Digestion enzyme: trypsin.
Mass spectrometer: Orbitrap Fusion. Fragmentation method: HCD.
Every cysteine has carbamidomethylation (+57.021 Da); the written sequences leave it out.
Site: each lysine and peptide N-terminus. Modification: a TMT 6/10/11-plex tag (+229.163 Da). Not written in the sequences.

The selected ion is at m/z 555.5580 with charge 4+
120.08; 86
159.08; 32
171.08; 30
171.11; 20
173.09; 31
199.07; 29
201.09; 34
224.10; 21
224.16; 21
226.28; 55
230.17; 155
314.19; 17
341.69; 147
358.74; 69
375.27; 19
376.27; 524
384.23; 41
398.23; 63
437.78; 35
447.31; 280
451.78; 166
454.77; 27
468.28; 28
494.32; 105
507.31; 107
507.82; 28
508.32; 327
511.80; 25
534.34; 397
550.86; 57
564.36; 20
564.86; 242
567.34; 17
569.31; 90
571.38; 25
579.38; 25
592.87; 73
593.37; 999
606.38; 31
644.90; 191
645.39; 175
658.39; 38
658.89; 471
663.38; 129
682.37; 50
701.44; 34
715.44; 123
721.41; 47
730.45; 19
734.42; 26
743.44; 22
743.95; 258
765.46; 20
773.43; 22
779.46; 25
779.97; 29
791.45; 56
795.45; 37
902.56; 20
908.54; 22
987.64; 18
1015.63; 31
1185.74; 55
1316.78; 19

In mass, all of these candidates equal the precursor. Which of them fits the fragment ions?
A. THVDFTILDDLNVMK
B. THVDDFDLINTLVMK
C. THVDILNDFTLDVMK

THVDILNDFTLDVMK, choice C. The b and y ions that match come to 7 for A, 7 for B and 14 for C.

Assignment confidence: 0.99
Ion assignments:
376.27 y1
507.31 y2
606.38 y3
721.41 y4
468.28 b2
567.34 b3
682.37 b4
341.69 b4++
795.45 b5
398.23 b5++
908.54 b6
454.77 b6++
511.80 b7++
569.31 b8++
120.08 Imm-F
230.17 cleaved tag